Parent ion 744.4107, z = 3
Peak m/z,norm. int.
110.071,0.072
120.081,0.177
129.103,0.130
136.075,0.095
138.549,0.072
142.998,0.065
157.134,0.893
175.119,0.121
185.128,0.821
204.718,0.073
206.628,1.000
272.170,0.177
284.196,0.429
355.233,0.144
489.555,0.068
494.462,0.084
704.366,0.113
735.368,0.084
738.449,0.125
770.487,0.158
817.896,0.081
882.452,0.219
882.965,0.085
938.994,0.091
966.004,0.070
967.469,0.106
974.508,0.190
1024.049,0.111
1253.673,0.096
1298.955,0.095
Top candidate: AIVAILENHQQEDGTVKIPR - 0.90
Theoretical neutral mass: 2230.2070 Da; Bond coverage: 8 of 19; Source protein: Serine--tRNA ligase (serS, Q8U1K2); Position in protein: 413-432; Organism: Pyrococcus furiosus; Residues the ladder does not order: A1-I2, L6-N8, H9-D13, G14-I18
Labelled peaks: 110.071 imm. H | 157.134 a2 | 175.119 y1 | 185.128 b2 | 272.170 y2 | 284.196 b3 | 355.233 b4 | 704.366 y12++ | 770.487 y7 | 882.452 y15++ | 938.994 y16++ | 966.004 y17-NH3++ | 974.508 y17++ | 1024.049 y18++

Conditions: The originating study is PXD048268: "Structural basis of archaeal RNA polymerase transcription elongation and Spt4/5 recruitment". Taxon: Pyrococcus furiosus. Enzyme: trypsin. Recorded on Q Exactive HF.